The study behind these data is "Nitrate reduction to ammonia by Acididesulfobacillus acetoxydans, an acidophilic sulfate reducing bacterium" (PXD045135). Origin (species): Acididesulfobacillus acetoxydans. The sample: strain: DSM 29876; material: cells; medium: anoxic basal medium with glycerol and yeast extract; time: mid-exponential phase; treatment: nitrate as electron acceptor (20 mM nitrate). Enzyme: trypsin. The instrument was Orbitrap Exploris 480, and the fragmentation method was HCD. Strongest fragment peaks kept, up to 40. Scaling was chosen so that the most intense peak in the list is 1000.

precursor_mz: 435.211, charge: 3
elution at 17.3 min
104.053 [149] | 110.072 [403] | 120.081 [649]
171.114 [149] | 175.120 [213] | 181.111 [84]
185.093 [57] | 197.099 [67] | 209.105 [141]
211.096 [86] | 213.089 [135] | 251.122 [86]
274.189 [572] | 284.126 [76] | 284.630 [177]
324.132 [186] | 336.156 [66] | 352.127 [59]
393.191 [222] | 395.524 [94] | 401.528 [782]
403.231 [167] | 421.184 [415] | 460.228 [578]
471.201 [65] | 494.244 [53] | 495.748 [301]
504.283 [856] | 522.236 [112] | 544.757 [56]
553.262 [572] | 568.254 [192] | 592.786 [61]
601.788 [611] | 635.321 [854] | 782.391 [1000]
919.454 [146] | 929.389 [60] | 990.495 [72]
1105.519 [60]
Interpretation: TPDAHFMTEVR - 99%
Modifications: none
Molecular formula: C56H86N16O18S
Matched intensity: 91%
Precursor neutral mass: 1302.611 Da
Residues the ladder does not order: none
Peak assignments:
175.120 → y1
274.189 → y2
403.231 → y3
504.283 → y4
635.321 → y5
782.391 → y6
919.454 → y7
460.228 → y7(2+)
990.495 → y8
495.748 → y8(2+)
1105.519 → y9
553.262 → y9(2+)
601.788 → y10(2+)
401.528 → y10(3+)
522.236 → b5
544.757 → y9-17(2+)
592.786 → y10-18(2+)
171.114 → a2
181.111 → int. AH-28
185.093 → int. PD-28
209.105 → int. AH
213.089 → int. PD
284.126 → int. PDA
324.132 → int. DAH
421.184 → int. PDAH
471.201 → int. DAHF
568.254 → int. PDAHF
104.053 → Imm-M
110.072 → Imm-H
120.081 → Imm-F